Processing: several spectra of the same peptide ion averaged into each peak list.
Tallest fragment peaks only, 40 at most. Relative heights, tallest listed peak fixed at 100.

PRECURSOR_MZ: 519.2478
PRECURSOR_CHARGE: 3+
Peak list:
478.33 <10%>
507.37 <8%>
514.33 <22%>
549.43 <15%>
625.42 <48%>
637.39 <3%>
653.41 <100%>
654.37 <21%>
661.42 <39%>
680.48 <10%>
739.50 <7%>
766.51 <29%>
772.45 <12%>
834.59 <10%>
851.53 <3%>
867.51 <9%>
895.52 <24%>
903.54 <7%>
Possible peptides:
- RDYAFIEFSDHR (0.90)
Modified residues: none
Elemental formula: C70H98N20O21
Intensity explained: 83%
Residues the ladder does not order: R1-F5, S9-R12
Assignments: 478.33 is a(4) | 514.33 is y(4) | 625.42 is a(5) | 653.41 is b(5) | 654.37 is b(5) 13C | 661.42 is y(5) | 766.51 is b(6) | 772.45 is y(6)-H2O | 895.52 is b(7) | 903.54 is y(7)

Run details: Sample source (organism): Zea mays. Fragmentation was carried out by HCD. MS2 resolution: low (0.5 m/z tolerance).